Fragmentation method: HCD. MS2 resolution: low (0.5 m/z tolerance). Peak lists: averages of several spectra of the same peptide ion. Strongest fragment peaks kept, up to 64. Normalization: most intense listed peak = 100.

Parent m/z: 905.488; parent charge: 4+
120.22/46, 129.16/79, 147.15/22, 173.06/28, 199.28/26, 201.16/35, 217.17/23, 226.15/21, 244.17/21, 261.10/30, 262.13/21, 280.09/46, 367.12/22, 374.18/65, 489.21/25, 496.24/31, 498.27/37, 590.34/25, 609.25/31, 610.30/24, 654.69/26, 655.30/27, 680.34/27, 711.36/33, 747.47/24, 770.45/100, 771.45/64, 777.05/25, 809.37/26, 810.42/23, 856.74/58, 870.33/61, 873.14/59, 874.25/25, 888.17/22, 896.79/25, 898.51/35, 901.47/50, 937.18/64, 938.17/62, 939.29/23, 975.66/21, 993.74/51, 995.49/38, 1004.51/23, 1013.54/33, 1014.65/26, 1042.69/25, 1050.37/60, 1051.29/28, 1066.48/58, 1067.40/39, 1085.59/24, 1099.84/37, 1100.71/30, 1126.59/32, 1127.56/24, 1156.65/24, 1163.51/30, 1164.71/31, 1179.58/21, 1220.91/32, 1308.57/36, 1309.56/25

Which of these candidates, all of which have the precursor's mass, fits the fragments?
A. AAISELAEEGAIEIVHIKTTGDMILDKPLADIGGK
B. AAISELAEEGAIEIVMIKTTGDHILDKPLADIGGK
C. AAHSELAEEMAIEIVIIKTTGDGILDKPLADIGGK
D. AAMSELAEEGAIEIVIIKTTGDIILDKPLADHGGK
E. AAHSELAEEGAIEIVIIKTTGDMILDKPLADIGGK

Choice E (AAHSELAEEGAIEIVIIKTTGDMILDKPLADIGGK). For the b and y ions, the match counts are 18 for A, 11 for B, 17 for C, 6 for D and 32 for E.

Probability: 0.99
Labelled peaks: 147.15 is y1 +K | 261.10 is y3 +GG | 374.18 is y4 +I | 489.21 is y5 +D | 770.45 is y8 +PLA | 898.51 is y9 +K | 1013.54 is y10 +D | 1126.59 is y11 +L | 873.14 is y17++ | 937.18 is y18++ +K | 993.74 is y19++ +I | 1050.37 is y20++ +I | 1099.84 is y21++ +V | 1156.65 is y22++ +I | 1220.91 is y23++ +E | 1004.51 is y29+++ | 280.09 is b3 +AAH | 367.12 is b4 +S | 496.24 is b5 +E | 609.25 is b6 +L | 680.34 is b7 +A | 809.37 is b8 +E | 995.49 is b10 +EG | 498.27 is b10++ | 1066.48 is b11 +A | 1179.58 is b12 +I | 590.34 is b12++ | 1308.57 is b13 +E | 654.69 is b13++ | 711.36 is b14++ +I | 129.16 is y1-H2O | 244.17 is y3-NH3 | 771.45 is y8 13C | 1014.65 is y10 13C | 1067.40 is b11 13C | 1127.56 is y11 13C | 1309.56 is b13 13C